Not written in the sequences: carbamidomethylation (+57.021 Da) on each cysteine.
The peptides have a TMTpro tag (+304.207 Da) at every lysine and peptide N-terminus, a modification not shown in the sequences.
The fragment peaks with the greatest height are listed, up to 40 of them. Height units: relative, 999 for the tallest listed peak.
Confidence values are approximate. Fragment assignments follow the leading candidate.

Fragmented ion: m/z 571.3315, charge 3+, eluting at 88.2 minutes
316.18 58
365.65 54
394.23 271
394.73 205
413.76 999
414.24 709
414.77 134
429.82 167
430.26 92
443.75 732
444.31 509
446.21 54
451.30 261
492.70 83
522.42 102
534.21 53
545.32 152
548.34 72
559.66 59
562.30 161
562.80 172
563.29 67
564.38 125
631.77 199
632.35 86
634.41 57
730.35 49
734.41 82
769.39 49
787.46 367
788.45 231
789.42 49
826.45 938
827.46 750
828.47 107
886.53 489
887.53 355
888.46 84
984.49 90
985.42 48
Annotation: 446.21 -> y4, 545.32 -> y5 +V, 826.45 -> y8 +PAL, 413.76 -> y8^2, 562.30 -> b2 +AW, 730.35 -> b4 +PA, 787.46 -> b5 +G, 394.23 -> b5^2, 886.53 -> b6 +V, 443.75 -> b6^2, 492.70 -> b7^2 +P, 734.41 -> b12^2, 788.45 -> b5 13C, 887.53 -> b6 13C
Candidate peptides: {"AWPAGVPALVEAAR": "99%"}
PTMs: only the fixed ones
Calculated mass: 1710.9742 Da
Precursor mass error: -0.9 ppm
Backbone bonds with an ion: 8 of 13
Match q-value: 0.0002
Source protein: Malonyl CoA-acyl carrier protein transacylase (KY5_7334, A0A291QLB3)
Position in protein: 188-201
Organism: Streptomyces formicae

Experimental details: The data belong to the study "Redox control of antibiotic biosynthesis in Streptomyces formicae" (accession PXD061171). Sample from Streptomyces formicae. Sample conditions: material: whole-cell biomass; medium: SFM agar; time: 5 days growth. Digestion protease: trypsin. Instrument = Orbitrap Eclipse; fragmentation = CID. Fragment tolerance: 0.5 m/z.